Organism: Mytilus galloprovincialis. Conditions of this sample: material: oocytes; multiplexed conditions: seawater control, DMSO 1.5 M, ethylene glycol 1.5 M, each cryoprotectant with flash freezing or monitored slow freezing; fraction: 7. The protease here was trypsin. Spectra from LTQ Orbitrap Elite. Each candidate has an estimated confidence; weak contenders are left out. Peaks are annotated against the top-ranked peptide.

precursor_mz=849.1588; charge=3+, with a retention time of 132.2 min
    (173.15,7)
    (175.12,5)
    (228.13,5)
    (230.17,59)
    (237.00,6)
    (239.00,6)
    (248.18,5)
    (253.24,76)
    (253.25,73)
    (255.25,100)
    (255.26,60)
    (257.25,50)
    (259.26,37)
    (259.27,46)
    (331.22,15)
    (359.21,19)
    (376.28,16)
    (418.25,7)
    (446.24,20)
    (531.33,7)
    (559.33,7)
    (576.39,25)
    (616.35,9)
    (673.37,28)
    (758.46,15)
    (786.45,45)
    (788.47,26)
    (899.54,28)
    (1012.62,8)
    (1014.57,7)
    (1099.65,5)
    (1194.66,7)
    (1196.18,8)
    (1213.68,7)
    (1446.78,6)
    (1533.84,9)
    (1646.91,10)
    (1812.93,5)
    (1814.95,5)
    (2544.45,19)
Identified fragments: {"y1": 376.28, "y3": 576.39, "y5": 788.47, "y12": 1533.84, "b1": 359.21, "b2": 446.24, "b3": 559.33, "b4": 616.35, "b5": 673.37, "b6": 786.45, "b7": 899.54, "b8": 1012.62, "b9": 1099.65, "b10": 1213.68, "y7-NH3": 1014.57, "a1": 331.22, "a2": 418.25, "a3": 531.33, "a6": 758.46, "int LGG": 228.13, "tag ion": 230.17}
Proposed sequence: [+229.1629]-ESLGGLIISNTTVSRPDSLK[+229.1629]
Assignment confidence: 99%
Mods: a TMT 6/10/11-plex tag on the N-terminus and a TMT 6/10/11-plex tag on K20
Molecular formula: C105[13C]8H195N27[15N]2O36
Precursor mass error: +0.7 ppm
Matched intensity: 41%
Protein match: Dihydroorotate dehydrogenase (MGAL_10B077752, A0A8B6G896)
Organism: Mytilus galloprovincialis
Measured neutral mass: 2544.455 Da
Stretches of unproven order: T11-R15, P16-D17, S18-L19